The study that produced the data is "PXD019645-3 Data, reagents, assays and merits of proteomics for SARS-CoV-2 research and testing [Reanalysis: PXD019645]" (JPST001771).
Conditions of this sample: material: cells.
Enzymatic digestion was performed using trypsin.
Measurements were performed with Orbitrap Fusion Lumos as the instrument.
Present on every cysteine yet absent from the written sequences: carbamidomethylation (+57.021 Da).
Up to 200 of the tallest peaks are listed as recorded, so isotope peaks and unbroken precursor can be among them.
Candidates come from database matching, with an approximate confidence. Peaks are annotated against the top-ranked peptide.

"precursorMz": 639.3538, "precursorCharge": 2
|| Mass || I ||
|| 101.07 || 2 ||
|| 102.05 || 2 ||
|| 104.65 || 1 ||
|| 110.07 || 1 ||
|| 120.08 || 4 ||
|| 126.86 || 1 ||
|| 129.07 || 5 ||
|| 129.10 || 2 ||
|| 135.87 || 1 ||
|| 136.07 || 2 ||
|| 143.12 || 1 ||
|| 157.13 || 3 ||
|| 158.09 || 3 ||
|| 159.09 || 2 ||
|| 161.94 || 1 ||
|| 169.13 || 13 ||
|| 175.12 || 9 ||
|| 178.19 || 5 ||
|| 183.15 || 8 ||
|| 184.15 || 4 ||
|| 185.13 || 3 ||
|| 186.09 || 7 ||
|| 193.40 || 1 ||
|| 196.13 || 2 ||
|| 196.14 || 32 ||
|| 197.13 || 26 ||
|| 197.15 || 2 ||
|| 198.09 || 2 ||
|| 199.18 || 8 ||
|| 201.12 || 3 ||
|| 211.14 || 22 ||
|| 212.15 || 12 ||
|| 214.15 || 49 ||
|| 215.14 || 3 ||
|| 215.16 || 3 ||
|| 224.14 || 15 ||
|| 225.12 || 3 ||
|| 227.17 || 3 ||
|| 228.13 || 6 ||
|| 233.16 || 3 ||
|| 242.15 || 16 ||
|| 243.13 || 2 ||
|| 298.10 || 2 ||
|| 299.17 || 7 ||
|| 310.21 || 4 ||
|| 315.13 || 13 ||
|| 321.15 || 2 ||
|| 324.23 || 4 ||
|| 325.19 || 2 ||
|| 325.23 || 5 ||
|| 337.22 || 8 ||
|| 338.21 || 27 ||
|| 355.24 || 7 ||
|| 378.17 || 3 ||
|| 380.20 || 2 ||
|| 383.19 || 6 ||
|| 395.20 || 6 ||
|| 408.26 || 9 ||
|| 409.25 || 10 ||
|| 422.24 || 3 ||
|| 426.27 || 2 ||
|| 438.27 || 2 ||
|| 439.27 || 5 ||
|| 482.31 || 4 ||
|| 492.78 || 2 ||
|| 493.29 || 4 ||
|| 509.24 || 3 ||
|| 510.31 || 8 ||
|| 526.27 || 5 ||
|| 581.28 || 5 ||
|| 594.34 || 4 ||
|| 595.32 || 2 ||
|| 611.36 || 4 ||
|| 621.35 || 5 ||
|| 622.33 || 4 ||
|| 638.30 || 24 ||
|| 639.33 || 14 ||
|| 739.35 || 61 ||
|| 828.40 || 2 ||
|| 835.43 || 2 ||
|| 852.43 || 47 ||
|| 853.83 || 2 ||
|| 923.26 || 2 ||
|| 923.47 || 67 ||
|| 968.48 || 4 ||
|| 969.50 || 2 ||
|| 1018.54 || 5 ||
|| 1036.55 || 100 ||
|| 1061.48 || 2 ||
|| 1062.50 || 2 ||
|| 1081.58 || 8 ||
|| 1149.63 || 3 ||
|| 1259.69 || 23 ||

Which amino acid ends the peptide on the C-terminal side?
Residue: arginine (R).

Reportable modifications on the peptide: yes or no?
Modifications to report: none.

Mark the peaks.
175.12 y1 +R; 395.20 y3 +GY; 581.28 y4 +W; 739.35 y6 +TG; 852.43 y7 +L; 923.47 y8 +A; 1036.55 y9 +L; 242.15 b2 +QI; 355.24 b3 +L; 426.27 b4 +A; 158.09 y1-NH3; 321.15 y2-NH3; 378.17 y3-NH3; 1018.54 y9-H2O; 224.14 b2-H2O; 225.12 b2-NH3; 337.22 b3-H2O; 338.21 b3-NH3; 408.26 b4-H2O; 409.25 b4-NH3; 101.07 a1; 214.15 a2; 157.13 int. LA-CO; 185.13 int. LA; 197.13 int. LT-H2O; 199.18 int. IL-CO; 215.14 int. LT; 227.17 int. IL; 136.07 imm(Y); 159.09 imm(W); 215.16 a2 13C

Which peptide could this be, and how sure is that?
QILALTGWGYR [almost certain]

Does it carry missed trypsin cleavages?
No, none.

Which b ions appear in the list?
b2, b3 and b4.

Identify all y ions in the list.
y1, y3, y4, y6, y7, y8 and y9.